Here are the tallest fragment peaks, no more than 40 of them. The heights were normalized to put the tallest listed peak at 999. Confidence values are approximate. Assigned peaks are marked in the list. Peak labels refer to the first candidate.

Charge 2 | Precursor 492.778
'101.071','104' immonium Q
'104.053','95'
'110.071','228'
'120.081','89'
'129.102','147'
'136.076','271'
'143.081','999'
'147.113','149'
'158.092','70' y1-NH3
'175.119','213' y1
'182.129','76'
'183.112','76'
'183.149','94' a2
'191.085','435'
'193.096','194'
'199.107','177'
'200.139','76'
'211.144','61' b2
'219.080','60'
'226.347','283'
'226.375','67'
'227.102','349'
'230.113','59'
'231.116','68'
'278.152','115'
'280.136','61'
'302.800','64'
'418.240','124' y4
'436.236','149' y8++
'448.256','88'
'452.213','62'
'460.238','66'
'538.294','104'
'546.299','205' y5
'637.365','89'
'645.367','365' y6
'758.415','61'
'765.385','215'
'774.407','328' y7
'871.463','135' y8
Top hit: LPEVQGVSR 99%
Modified residues: none | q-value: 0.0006 | From protein: Vacuolar protein sorting-associated protein 16 homolog (VPS16, Q9H269) | Protein positions: 475-483 | Taxon: Homo sapiens | Precursor neutral mass: 983.541 Da | Order taken from the database: G6-S8

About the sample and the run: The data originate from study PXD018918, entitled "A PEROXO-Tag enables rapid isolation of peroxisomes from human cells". organism=Homo sapiens. Sample conditions: strain: HEK293T; material: whole-cell lysate; extract: none (whole-cell digest); pool: Control-PEROXO and HA-PEROXO cells combined, high pH fractionated. The proteins were cleaved with trypsin. Tandem mass spectra were obtained on Q Exactive HF-X.